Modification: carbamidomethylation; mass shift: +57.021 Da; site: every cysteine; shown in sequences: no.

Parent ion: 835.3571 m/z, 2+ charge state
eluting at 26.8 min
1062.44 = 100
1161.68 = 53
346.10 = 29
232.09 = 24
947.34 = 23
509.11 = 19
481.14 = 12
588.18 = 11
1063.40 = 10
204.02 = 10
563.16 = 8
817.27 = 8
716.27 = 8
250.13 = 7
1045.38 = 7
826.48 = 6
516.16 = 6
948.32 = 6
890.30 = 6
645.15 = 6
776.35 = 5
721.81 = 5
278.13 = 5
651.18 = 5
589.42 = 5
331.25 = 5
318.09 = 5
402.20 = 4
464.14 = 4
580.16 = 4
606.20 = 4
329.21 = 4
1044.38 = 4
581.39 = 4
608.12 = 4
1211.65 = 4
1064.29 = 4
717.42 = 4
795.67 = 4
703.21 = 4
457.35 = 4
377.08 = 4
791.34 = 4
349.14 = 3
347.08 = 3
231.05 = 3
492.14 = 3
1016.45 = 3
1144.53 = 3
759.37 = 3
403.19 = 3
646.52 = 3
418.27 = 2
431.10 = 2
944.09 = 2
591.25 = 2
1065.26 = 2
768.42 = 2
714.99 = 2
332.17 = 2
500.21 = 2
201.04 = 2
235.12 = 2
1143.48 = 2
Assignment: CANYVN[Deamidated]GNMENAVGR
ID confidence: 90%
Modified residues: deamidation on N6 | Formula: C66H104N22O25S2 | Calculated mass: 1668.6984 Da | Precursor error: +0.7 ppm | Explained intensity: 69% | Neutral mass: 1668.700 Da
Peak annotations: 331.25 -> y3+, 402.20 -> y4+, 516.16 -> y5+, 645.15 -> y6+, 776.35 -> y7+, 890.30 -> y8+, 947.34 -> y9+, 1062.44 -> y10+, 1161.68 -> y11+, 346.10 -> b3+, 509.11 -> b4+, 608.12 -> b5+, 759.37 -> y7-NH3+, 1044.38 -> y10-H2O+, 1045.38 -> y10-NH3+, 1143.48 -> y11-H2O+, 1144.53 -> y11-NH3+, 492.14 -> b4-NH3+, 591.25 -> b5-NH3+, 204.02 -> a2+, 318.09 -> a3+, 481.14 -> a4+, 580.16 -> a5+, 232.09 -> y2+ or b2+, 948.32 -> y9+ isotope, 1063.40 -> y10+ isotope

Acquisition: This sample is of Homo sapiens origin. Digestion of the proteins employed trypsin. Fragmentation was carried out by HCD, with Orbitrap Fusion Lumos as the instrument. Low-resolution MS/MS; allow 0.5 m/z on fragment masses.